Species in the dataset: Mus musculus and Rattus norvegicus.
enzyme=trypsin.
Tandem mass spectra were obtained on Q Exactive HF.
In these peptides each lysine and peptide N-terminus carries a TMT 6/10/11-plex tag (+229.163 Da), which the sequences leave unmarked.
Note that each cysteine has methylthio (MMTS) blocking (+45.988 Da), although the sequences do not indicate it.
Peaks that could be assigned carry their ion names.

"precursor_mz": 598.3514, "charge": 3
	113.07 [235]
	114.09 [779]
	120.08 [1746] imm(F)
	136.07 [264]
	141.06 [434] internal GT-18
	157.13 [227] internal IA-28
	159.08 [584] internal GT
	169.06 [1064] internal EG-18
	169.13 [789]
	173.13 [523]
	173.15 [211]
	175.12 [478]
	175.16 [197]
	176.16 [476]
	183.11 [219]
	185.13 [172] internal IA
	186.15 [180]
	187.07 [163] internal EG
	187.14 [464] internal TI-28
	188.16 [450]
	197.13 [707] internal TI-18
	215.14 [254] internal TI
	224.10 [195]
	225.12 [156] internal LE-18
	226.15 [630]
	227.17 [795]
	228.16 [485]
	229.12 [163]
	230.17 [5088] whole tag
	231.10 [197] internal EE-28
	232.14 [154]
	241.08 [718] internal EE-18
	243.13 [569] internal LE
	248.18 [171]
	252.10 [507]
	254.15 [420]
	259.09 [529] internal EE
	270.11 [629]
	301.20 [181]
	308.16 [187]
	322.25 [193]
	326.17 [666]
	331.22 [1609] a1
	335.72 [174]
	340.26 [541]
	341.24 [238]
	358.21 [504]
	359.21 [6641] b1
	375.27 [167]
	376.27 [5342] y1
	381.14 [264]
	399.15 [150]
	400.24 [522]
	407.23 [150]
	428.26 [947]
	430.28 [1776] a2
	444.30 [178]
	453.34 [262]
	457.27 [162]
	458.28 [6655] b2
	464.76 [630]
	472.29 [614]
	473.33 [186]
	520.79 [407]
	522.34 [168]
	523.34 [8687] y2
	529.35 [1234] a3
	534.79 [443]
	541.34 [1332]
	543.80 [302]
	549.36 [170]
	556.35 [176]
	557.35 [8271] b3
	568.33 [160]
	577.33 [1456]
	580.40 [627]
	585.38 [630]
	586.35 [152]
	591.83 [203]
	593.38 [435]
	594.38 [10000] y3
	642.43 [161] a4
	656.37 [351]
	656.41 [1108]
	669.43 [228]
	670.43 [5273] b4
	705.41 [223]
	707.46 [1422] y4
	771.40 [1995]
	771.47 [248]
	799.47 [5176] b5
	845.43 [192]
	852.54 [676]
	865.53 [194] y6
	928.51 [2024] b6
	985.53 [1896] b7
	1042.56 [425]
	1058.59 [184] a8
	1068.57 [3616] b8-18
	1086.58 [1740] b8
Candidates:
1. EVVLEEGTIAFK (confidence 99%)
Mods: only the fixed ones; Calculated mass: 1792.0388 Da; Mass error: -3.6 ppm; Explained intensity: 75%; Bonds covered: 11 of 11; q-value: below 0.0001; Order not shown by the fragments: none